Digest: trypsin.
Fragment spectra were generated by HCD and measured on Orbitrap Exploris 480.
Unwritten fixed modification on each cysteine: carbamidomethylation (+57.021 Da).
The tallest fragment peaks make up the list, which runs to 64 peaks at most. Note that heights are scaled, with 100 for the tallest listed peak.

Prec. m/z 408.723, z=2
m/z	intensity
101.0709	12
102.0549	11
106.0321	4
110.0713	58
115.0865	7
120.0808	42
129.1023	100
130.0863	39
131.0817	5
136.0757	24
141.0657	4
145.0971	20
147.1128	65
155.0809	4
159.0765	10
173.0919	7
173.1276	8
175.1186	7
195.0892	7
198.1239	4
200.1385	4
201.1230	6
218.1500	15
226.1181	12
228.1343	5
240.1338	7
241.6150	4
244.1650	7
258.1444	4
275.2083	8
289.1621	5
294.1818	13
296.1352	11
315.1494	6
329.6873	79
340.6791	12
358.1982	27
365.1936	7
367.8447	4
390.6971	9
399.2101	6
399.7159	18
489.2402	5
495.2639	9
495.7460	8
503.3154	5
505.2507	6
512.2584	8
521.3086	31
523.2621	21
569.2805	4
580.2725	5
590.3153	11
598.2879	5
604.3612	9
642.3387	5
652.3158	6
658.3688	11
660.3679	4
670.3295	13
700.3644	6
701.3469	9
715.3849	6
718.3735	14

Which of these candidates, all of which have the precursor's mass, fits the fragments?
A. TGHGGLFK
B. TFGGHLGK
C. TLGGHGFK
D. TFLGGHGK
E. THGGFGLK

TGHGGLFK (A). Matched ions (b and y): 11 for A, 4 for B, 6 for C, 4 for D and 6 for E.

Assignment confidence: 0.98
Labelled peaks:
129.1023 → y1-H2O
329.6873 → y6²⁺
147.1128 → y1
110.0713 → Imm-H
120.0808 → Imm-F
130.0863 → y1-NH3
521.3086 → y5
358.1982 → y7²⁺
523.2621 → b6
399.7159 → parent-H2O²⁺
294.1818 → y2
670.3295 → b7
658.3688 → y6
296.1352 → b3
159.0765 → b2
495.2639 → a6
195.0892 → internal GH
365.1936 → internal HGGL
715.3849 → y7
652.3158 → b7-H2O
505.2507 → b6-H2O
642.3387 → a7
131.0817 → a2
228.1343 → internal GGL
141.0657 → b2-H2O